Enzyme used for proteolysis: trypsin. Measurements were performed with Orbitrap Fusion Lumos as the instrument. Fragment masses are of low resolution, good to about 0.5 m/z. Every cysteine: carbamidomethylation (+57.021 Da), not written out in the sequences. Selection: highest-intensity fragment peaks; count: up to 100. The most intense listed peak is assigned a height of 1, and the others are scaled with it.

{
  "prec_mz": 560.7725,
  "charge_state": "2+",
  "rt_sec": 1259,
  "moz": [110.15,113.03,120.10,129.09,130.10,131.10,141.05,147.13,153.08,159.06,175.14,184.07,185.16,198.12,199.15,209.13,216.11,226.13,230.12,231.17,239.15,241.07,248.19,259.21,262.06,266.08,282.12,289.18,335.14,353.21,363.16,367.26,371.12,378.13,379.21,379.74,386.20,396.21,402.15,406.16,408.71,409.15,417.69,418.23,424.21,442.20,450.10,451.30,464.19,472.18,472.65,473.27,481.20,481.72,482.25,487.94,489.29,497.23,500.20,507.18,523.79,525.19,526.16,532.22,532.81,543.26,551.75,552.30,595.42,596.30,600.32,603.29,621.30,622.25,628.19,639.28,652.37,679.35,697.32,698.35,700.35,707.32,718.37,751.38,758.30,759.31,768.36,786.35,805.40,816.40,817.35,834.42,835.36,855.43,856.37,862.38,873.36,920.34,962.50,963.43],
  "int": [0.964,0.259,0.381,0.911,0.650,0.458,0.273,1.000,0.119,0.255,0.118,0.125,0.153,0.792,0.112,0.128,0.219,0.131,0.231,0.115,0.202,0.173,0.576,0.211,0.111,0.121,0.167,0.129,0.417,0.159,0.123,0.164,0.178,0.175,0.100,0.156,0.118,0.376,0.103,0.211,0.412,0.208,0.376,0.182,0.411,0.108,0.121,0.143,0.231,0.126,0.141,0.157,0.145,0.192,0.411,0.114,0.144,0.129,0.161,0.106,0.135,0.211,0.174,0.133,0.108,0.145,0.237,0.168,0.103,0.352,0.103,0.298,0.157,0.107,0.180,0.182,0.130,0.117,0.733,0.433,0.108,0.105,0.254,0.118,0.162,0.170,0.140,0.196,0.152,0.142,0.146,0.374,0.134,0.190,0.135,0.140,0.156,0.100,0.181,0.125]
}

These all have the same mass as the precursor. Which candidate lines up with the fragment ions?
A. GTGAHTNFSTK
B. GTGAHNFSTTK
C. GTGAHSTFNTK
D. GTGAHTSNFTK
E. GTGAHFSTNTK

Which one? A, GTGAHTNFSTK. Count the b and y ions that match: 19 for A, 14 for B, 15 for C, 15 for D and 15 for E.

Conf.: 99%
Peak assignments: 110.15 H immonium | 120.10 F immonium | 129.09 y1-H2O | 141.05 b2-H2O | 147.13 y1 | 159.06 b2 | 198.12 b3-H2O | 216.11 b3 | 230.12 y2-H2O | 248.19 y2 | 335.14 y3 | 406.16 b5-H2O | 417.69 y7++ | 424.21 b5 | 464.19 y4-H2O | 482.25 y4 | 507.18 b6-H2O | 525.19 b6 | 551.75 p-H2O++ | 596.30 y5 | 621.30 b7-H2O | 639.28 b7 | 679.35 y6-H2O | 697.32 y6 | 698.35 y6 M+1 | 768.36 b8-H2O | 786.35 b8 | 816.40 y7-H2O | 817.35 y7-NH3 | 834.42 y7 | 835.36 y7 M+1 | 873.36 b9 | 962.50 y9 | 963.43 y9 M+1